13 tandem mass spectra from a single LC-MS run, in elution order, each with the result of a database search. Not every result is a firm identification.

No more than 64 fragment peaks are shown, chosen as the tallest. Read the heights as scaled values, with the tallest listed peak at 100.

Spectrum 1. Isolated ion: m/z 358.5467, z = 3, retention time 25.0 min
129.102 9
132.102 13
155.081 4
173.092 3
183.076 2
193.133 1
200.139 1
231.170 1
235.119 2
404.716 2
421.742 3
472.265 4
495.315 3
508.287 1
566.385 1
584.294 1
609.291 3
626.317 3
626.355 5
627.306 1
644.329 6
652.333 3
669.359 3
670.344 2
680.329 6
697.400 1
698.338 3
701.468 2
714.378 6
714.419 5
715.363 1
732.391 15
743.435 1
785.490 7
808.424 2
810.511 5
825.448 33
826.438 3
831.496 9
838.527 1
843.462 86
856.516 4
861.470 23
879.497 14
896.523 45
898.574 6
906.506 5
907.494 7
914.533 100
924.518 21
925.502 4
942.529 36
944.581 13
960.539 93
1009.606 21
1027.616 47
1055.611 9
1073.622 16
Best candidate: EAMRRAKVL
P(correct): 95%
Intensity explained: 48%
Backbone bonds with an ion: 5 of 8
Assignments: 914.533 = a8, 843.462 = b7, 942.529 = b8, 825.448 = b7-H2O, 924.518 = b8-H2O, 1073.622 = prec, 944.581 = y8, 132.102 = y1, 644.329 = b5, 925.502 = b8-NH3, 856.516 = y7-NH3, 698.338 = b6-NH3, 173.092 = a2, 626.317 = b5-H2O, 826.438 = b7-NH3, 183.076 = b2-H2O, 715.363 = b6, 231.170 = y2, 627.306 = b5-NH3

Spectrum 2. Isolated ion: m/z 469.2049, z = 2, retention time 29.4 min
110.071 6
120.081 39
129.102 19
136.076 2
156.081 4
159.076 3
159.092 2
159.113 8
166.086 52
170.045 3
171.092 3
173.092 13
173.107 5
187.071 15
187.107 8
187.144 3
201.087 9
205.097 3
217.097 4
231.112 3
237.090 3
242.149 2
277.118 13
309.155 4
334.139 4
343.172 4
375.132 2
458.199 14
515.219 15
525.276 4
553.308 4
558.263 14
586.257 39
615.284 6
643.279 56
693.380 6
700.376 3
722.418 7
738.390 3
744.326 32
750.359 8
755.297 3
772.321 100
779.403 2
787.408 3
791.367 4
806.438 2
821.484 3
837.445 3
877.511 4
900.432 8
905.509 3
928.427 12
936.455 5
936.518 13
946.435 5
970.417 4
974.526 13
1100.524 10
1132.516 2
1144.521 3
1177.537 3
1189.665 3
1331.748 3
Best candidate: RADDGAGEF
P(correct): 95%
Intensity explained: 62%
Backbone bonds with an ion: 6 of 8
Assignments: 772.321 = b8, 643.279 = b7, 166.086 = y1, 586.257 = b6, 120.081 = immonium F, 744.326 = a8, 515.219 = b5, 187.071 = internal AD, 458.199 = b4, 558.263 = a6, 277.118 = y2-H2O, 615.284 = a7, 343.172 = b3, 334.139 = y3-H2O, 755.297 = b8-NH3, 159.076 = internal AD-CO

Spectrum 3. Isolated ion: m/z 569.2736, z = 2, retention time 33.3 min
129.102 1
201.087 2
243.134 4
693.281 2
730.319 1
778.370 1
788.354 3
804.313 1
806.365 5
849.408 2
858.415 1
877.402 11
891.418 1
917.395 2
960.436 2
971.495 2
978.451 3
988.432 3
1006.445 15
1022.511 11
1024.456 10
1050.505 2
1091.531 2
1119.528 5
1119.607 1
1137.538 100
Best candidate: unassigned

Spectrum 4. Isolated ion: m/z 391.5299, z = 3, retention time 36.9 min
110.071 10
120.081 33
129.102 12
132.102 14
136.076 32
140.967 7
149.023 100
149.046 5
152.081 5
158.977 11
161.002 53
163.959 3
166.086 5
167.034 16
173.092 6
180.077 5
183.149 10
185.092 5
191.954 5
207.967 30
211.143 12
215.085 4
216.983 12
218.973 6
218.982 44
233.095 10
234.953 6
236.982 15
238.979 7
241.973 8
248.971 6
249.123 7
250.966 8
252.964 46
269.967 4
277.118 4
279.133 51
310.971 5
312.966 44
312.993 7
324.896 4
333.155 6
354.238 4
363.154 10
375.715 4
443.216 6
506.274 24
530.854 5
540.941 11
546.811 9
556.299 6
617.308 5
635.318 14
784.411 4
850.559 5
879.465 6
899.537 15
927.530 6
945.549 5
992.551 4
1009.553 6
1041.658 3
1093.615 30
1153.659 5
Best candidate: AETSDILHRM
P(correct): 25%
Assignments: 110.071 = immonium H, 556.299 = y4, 173.092 = a2, 443.216 = y3, 784.411 = y6

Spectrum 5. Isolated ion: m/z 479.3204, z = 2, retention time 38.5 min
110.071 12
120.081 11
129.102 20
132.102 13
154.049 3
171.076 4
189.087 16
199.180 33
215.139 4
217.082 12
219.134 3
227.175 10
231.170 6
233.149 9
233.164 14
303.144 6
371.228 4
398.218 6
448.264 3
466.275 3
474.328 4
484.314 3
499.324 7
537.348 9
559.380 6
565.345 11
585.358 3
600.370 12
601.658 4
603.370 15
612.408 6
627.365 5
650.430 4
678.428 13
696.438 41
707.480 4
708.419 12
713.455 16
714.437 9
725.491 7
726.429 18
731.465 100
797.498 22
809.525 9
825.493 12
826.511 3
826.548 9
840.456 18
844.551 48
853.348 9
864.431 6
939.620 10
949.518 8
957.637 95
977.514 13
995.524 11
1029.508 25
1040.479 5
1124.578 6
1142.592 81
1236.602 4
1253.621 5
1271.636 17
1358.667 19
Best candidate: LLKEKLTL
P(correct): 99%
Intensity explained: 42%
Backbone bonds with an ion: 7 of 7
Assignments: 731.465 = y6, 957.637 = prec, 844.551 = y7, 199.180 = a2, 713.455 = y6-H2O, 603.370 = y5, 132.102 = y1, 227.175 = b2, 233.149 = y2, 714.437 = y6-NH3, 499.324 = internal LKEK, 725.491 = b6, 612.408 = b5, 474.328 = y4, 371.228 = internal LKE, 707.480 = b6-H2O, 215.139 = y2-H2O, 585.358 = y5-H2O, 484.314 = b4

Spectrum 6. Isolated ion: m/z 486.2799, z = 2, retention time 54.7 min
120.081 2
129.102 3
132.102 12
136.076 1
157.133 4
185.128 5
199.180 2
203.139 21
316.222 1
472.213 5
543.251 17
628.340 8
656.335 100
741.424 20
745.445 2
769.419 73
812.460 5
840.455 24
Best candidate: RAEDAIIAL
P(correct): 95%
Intensity explained: 95%
Backbone bonds with an ion: 5 of 8
Assignments: 656.335 = b6, 769.419 = b7, 840.455 = b8, 203.139 = y2, 741.424 = a7, 543.251 = b5, 132.102 = y1, 628.340 = a6, 185.128 = y2-H2O, 472.213 = b4, 812.460 = a8, 316.222 = y3

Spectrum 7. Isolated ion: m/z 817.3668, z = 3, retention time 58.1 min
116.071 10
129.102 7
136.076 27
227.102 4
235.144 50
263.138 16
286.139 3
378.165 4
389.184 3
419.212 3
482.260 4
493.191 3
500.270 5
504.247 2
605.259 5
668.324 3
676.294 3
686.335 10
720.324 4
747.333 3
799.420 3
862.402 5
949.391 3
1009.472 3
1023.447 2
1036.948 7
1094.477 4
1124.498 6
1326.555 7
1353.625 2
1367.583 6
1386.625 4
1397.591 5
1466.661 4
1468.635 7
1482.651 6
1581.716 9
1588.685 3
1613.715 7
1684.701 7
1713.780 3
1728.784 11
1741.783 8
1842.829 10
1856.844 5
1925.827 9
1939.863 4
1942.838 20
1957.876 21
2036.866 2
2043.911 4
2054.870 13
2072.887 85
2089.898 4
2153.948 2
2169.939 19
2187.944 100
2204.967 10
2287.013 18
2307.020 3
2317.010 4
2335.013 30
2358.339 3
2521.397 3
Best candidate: unknown

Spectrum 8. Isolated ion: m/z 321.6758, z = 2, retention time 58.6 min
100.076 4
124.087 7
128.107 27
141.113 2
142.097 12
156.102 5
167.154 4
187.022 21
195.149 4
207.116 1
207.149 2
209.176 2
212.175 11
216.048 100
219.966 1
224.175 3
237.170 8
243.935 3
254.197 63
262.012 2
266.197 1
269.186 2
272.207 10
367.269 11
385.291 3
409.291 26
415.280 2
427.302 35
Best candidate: unidentified

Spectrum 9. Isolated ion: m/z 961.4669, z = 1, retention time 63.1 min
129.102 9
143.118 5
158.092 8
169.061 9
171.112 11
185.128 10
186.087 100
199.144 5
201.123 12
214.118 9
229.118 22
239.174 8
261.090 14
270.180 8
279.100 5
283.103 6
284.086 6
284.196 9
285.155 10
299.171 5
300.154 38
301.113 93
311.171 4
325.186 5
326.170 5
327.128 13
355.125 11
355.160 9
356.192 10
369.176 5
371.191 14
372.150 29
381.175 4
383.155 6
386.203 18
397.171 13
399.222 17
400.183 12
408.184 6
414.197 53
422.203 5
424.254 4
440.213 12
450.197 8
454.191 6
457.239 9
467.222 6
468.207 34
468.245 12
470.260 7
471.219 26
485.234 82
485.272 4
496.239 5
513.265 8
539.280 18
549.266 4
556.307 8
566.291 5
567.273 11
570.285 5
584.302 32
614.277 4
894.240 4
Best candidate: NADIAVVEM
P(correct): 95%
Intensity explained: 67%
Backbone bonds with an ion: 6 of 8
Assignments: 186.087 = b2, 301.113 = b3, 485.234 = b5, 414.197 = b4, 300.154 = internal ADI, 468.207 = b5-NH3, 584.302 = b6, 229.118 = internal DI, 386.203 = a4, 399.222 = internal DIAV, 371.191 = internal ADIA, 261.090 = y2-H2O, 397.171 = b4-NH3, 201.123 = internal DI-CO, 567.273 = b6-NH3, 171.112 = internal AV, 185.128 = internal IA, 284.196 = internal IAV, 457.239 = a5, 270.180 = internal AVV, 158.092 = a2, 556.307 = a6, 467.222 = b5-H2O, 199.144 = internal VV, 143.118 = internal AV-CO, 566.291 = b6-H2O, 279.100 = y2

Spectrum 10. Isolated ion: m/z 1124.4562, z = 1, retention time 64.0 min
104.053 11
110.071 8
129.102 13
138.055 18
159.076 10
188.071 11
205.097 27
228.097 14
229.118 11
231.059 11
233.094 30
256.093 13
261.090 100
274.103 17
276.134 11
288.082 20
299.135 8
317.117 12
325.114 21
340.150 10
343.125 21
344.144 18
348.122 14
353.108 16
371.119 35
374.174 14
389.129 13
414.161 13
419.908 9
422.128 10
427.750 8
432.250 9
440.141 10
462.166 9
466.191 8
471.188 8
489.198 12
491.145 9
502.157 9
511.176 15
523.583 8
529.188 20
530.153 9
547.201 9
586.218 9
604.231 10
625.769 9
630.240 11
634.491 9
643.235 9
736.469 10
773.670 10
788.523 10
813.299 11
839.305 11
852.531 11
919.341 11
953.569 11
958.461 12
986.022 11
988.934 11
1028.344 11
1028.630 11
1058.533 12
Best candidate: MEIDDGTSAW
P(correct): 95%
Intensity explained: 35%
Backbone bonds with an ion: 6 of 9
Assignments: 261.090 = b2, 233.094 = a2, 205.097 = y1, 288.082 = internal DDG, 344.144 = internal IDD, 274.103 = internal DGT, 374.174 = b3, 389.129 = internal DDGT, 256.093 = internal DGT-H2O, 489.198 = b4, 276.134 = y2, 104.053 = immonium M, 604.231 = b5, 586.218 = b5-H2O, 643.235 = b6-H2O

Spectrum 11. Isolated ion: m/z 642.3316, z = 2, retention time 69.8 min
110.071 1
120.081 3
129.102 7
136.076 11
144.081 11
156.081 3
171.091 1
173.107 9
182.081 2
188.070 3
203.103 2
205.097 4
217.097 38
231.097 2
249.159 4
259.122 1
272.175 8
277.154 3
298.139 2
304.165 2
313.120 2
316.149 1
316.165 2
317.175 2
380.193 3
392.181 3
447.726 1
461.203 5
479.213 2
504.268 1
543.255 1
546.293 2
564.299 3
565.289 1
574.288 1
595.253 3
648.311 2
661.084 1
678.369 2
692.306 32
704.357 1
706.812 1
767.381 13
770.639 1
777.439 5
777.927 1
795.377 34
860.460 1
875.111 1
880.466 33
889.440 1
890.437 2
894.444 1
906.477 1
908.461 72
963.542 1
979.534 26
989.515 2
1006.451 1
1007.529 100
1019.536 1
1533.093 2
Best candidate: unidentified

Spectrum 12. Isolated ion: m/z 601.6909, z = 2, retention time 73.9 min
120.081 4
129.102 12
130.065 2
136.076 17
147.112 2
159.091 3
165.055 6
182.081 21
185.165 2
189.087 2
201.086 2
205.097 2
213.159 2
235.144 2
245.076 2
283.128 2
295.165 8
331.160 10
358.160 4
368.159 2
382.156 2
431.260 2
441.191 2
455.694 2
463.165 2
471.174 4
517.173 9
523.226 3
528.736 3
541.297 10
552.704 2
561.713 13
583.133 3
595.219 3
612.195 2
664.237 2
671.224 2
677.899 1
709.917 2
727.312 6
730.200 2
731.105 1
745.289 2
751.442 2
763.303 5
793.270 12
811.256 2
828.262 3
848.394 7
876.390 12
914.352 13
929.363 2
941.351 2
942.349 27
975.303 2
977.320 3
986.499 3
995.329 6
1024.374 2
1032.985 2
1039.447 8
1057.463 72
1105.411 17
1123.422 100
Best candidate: no confident match

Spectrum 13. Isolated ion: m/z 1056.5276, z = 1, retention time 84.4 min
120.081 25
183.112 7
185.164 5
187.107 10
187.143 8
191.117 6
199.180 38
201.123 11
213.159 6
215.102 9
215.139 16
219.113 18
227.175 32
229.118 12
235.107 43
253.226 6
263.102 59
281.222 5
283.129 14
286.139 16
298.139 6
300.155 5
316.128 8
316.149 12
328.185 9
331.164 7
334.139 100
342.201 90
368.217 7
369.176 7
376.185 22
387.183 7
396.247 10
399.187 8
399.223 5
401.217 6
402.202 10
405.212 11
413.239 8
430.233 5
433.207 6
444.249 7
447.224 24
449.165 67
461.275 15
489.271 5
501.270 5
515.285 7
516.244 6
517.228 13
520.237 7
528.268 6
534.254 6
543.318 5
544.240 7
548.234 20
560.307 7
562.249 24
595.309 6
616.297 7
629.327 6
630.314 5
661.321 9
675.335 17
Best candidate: LLDFADVTY
P(correct): 90%
Intensity explained: 51%
Backbone bonds with an ion: 6 of 8
Assignments: 334.139 = internal DFA, 342.201 = b3, 449.165 = internal DFAD, 199.180 = a2, 227.175 = b2, 120.081 = immonium F, 447.224 = internal LDFA, 376.185 = internal LDF, 675.335 = b6, 286.139 = internal ADV, 461.275 = a4, 283.129 = y2, 316.149 = internal DVT, 560.307 = b5, 298.139 = internal DVT-H2O, 433.207 = internal FADV, 489.271 = b4

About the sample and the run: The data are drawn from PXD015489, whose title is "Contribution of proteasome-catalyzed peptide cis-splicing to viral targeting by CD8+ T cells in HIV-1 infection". The origin of the sample is Homo sapiens. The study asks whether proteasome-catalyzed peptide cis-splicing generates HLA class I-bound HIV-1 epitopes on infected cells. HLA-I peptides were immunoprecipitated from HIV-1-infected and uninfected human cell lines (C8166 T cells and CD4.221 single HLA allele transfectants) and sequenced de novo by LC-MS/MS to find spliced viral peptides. Sample details: strain: C8166; material: T cell line cells; treatment: uninfected; extract: HLA class I-bound peptides (W6/32 immunoprecipitation). Measurement was carried out with no protease digestion. Instrument for these spectra: Orbitrap Fusion Lumos.